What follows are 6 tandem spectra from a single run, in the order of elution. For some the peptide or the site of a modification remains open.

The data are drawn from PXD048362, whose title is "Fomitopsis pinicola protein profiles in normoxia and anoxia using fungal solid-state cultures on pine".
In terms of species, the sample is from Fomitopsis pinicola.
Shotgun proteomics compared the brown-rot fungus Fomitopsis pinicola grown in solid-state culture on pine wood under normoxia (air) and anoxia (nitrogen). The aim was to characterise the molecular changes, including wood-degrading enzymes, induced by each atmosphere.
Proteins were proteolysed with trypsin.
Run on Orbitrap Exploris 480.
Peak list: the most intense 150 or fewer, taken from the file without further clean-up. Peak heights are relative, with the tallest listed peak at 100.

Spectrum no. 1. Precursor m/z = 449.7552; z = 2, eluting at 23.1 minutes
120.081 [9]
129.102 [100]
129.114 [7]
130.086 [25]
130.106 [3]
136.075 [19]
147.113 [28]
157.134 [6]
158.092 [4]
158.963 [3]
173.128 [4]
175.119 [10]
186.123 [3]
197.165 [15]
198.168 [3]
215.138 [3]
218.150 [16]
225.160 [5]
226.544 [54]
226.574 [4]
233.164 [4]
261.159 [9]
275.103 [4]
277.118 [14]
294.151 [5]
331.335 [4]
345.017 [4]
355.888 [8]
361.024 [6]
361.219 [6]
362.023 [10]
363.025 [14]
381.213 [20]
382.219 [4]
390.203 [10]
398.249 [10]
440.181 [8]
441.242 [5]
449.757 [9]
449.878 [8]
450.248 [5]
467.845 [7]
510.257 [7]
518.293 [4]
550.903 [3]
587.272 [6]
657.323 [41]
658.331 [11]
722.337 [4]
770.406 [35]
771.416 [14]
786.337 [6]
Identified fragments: none
Assignment: no peptide assigned

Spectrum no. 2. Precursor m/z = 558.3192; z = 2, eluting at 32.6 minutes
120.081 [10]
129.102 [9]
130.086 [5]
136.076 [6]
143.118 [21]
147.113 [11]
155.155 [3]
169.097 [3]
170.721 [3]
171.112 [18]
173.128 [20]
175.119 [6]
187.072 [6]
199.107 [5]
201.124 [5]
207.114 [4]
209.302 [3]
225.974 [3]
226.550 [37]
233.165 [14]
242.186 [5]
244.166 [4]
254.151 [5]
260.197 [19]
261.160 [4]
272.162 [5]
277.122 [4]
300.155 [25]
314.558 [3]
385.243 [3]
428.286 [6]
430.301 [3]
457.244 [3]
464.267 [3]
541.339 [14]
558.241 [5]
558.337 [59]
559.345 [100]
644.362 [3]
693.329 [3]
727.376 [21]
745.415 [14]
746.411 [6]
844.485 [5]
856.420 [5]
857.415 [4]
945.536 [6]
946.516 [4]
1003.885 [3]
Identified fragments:
* 129.102 = y1-H2O
* 130.086 = y1-NH3
* 143.118 = a2
* 147.113 = y1
* 171.112 = b2
* 242.186 = y2-H2O
* 244.166 = a3
* 254.151 = b3-H2O
* 260.197 = y2
* 272.162 = b3
* 428.286 = y4
* 464.267 = y9-H2O²⁺
* 644.362 = y6
* 745.415 = y7
* 844.485 = y8
* 945.536 = y9
Assignment: AVTVTDTPAIK (secure, 99%)

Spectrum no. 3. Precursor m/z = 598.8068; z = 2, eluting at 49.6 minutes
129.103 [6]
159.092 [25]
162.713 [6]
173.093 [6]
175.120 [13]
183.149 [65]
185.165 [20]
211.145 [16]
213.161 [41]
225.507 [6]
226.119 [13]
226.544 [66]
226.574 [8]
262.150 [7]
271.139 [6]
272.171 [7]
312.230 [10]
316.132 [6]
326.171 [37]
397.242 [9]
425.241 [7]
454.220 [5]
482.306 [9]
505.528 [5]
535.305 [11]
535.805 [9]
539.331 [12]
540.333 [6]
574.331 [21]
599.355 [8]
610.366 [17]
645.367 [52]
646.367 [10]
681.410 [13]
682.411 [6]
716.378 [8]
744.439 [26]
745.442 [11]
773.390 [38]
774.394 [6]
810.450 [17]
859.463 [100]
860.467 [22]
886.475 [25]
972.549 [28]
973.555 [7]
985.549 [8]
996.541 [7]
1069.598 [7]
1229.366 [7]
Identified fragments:
* 159.092 = immonium W
* 173.093 = a2
* 175.120 = y1
* 272.171 = y2
* 482.306 = y4
* 539.331 = y5
* 540.333 = y5+i
* 610.366 = y6
* 681.410 = y7
* 682.411 = y7+i
* 810.450 = y8
* 996.541 = y9
Assignment: AEWEAAGPLPR (secure, 99%)

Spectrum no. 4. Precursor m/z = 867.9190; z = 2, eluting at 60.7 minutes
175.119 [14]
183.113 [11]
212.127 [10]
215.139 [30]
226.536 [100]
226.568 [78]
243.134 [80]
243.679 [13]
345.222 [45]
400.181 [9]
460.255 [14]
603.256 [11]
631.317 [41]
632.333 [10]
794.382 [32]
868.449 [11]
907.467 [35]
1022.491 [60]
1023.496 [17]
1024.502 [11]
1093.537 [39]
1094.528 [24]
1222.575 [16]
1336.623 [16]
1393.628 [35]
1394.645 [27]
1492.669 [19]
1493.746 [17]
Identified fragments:
* 175.119 = y1
* 215.139 = a2
* 243.134 = b2
* 345.222 = y3
* 400.181 = internal EVGN
* 460.255 = y4
* 631.317 = y6
* 794.382 = y7
* 907.467 = y8
* 1022.491 = y9
* 1023.496 = y9+i
* 1024.502 = y9+2i
* 1093.537 = y10
* 1222.575 = y11
* 1336.623 = y12
* 1393.628 = y13
Assignment: IEVGNEADLYGNN[+0.9840]GLR (secure, 98%)

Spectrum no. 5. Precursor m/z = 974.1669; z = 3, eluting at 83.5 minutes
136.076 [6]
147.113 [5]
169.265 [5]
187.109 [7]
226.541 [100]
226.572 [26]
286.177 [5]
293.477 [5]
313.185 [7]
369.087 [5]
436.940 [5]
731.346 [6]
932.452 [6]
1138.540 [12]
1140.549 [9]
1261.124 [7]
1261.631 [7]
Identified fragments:
* 136.076 = immonium Y
* 187.109 = b2
* 286.177 = b3
* 731.346 = y6
* 1138.540 = y9
* 1140.549 = y21²⁺
* 1261.124 = y24²⁺
* 1261.631 = y24²⁺+i
Assignment: SVVIGAIGSAAHASGDKFLPYFPNVMDR at M+1 (uncertain, 60%)

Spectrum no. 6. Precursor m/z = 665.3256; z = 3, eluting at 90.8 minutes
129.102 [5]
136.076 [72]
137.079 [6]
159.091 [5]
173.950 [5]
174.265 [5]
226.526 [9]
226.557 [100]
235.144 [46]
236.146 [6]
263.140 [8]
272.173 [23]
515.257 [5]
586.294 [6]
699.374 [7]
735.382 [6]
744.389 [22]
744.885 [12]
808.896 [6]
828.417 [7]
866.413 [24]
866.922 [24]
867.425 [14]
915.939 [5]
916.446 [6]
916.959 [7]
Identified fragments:
* 136.076 = immonium Y
* 137.079 = immonium Y+i
* 159.091 = immonium W
* 235.144 = a2
* 236.146 = a2+i
* 263.140 = b2
* 272.173 = y2
* 515.257 = y4
* 586.294 = y5
* 699.374 = y6
* 735.382 = y13-H2O²⁺
* 744.389 = y13²⁺
* 744.885 = y13²⁺+i
* 808.896 = y14²⁺
* 866.413 = y15²⁺
* 866.922 = y15²⁺+i
* 867.425 = y15²⁺+2i
* 915.939 = y16²⁺
* 916.446 = y16²⁺+i
Assignment: YVDEPGILAWELANEPR plus a sodium ion in place of a proton (+21.982 Da), site not determined (probable, 90%)